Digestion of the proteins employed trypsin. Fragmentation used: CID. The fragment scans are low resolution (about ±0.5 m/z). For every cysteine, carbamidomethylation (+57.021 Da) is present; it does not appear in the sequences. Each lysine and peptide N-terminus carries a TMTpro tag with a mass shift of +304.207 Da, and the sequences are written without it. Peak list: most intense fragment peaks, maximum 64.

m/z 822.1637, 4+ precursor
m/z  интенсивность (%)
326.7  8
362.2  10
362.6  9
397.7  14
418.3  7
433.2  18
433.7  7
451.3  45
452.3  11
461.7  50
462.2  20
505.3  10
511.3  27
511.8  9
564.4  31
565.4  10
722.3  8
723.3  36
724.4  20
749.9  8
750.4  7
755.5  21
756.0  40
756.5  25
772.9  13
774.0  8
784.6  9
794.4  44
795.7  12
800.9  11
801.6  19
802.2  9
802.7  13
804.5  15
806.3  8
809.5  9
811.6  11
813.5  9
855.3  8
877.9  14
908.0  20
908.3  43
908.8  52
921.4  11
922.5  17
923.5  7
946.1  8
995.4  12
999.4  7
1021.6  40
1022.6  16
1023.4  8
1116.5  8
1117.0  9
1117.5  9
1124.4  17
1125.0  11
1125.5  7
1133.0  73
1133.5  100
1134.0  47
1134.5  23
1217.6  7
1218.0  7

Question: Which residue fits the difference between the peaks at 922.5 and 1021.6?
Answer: The gap amounts to 99.1; the matching residue is valine (V) at residue mass 99.1.

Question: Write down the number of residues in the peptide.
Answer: The peptide is 25 residues long.

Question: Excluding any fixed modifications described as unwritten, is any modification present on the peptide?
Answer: Yes, this peptide has oxidation on M3.

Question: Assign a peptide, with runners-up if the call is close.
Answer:
1. SIM(ox)AAAGVPVVEGYHGEDQSDQCLK (confident, 99%)

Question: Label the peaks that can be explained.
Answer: 451.3 (y1), 452.3 (y1 isotope), 461.7 (b7++), 505.3 (b2), 564.4 (y2), 565.4 (y2 isotope), 723.3 (b4 or b12++), 756.0 (y17+++), 794.4 (b5), 855.3 (y21+++), 921.4 (y13++ or b16-H2O++), 922.5 (b7), 923.5 (b7 isotope), 995.4 (b17++), 1021.6 (b8), 1022.6 (b8 isotope), 1117.0 (b19++), 1133.5 (y17++)

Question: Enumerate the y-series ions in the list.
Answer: y1, y2, y17 and y21.

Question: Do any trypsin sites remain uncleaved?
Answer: No missed cleavages.

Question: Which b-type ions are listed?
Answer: b2, b5, b7, b8, b17 and b19.